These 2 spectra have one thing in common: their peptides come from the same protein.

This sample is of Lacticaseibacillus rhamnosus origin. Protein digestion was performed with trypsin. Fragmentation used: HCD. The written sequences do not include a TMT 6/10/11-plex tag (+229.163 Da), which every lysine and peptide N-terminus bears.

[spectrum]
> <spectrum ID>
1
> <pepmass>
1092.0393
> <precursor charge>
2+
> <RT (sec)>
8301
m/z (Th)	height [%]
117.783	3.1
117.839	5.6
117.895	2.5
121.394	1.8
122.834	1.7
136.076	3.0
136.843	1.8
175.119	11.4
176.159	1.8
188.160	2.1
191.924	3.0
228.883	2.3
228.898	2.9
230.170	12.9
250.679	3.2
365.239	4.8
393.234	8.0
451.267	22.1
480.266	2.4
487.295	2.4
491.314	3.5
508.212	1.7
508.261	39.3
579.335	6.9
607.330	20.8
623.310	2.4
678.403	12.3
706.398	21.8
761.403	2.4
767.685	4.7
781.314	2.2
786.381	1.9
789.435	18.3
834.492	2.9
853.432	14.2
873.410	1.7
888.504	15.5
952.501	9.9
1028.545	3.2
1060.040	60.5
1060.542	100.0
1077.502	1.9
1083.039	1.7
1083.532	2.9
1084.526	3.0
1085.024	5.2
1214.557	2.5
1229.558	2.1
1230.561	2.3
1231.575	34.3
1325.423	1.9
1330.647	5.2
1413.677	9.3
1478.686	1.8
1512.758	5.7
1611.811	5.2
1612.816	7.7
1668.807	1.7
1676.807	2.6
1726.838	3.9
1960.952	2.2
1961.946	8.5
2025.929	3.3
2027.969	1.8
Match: YDVVM(+15.99)VPGGFSYGDYLR
Est. probability: 99%
Explained peaks:
parent-CH4SO^2+ isotope: 1060.542
parent-CH4SO^2+: 1060.040
b2: 508.261
y11: 1231.575
y3: 451.267
b4: 706.398
b3: 607.330
b5-CH4SO: 789.435
b6-CH4SO: 888.504
b5: 853.432
intact tag: 230.170
a4: 678.403
y1: 175.119
b6: 952.501
y13-CH4SO: 1413.677
b1: 393.234
y15-CH4SO isotope: 1612.816
a3: 579.335
y14-CH4SO: 1512.758
y12: 1330.647
y15-CH4SO: 1611.811
a1: 365.239
y16-CH4SO: 1726.838
imm(Y): 136.076
parent-NH3^2+: 1083.532
y11-NH3: 1214.557
y5: 623.310
a2: 480.266
y9: 1077.502
y6: 786.381
parent-H2O^2+: 1083.039
b14-CH4SO: 1668.807
y7: 873.410

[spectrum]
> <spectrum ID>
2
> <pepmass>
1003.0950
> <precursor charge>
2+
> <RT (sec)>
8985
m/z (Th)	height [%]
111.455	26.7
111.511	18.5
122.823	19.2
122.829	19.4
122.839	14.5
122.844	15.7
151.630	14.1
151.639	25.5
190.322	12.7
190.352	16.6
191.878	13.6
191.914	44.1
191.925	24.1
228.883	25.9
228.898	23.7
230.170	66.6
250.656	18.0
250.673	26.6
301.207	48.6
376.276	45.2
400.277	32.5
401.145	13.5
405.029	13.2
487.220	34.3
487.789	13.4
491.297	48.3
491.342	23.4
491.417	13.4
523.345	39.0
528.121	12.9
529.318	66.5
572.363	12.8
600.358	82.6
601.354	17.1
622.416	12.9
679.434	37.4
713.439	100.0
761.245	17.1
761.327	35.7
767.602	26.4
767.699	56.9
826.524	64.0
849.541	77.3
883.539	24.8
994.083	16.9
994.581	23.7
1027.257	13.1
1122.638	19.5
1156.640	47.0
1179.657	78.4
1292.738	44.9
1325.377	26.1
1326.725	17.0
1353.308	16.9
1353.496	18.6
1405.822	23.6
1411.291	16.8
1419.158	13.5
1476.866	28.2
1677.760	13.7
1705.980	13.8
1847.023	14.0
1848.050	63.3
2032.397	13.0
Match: AVEALLGGTDGLGVFK
Est. probability: 99%
Explained peaks:
b5: 713.439
b4: 600.358
y10: 1179.657
y6: 849.541
intact tag: 230.170
b3: 529.318
b6: 826.524
b1: 301.207
b10: 1156.640
y1: 376.276
y11: 1292.738
y2: 523.345
y4: 679.434
b2: 400.277
y13: 1476.866
b7: 883.539
parent-NH3^2+: 994.581
y12: 1405.822
y9: 1122.638
parent-H2O^2+: 994.083
y3: 622.416
a4: 572.363

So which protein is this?
Phosphoribosylformylglycinamidine synthase subunit PurQ (purQ, A0A2A5L5W4).

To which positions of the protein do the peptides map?
YDVVMVPGGFSYGDYLR (42-58), AVEALLGGTDGLGVFK (198-213).

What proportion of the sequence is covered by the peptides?
Coverage = 33/228 residues = 14%.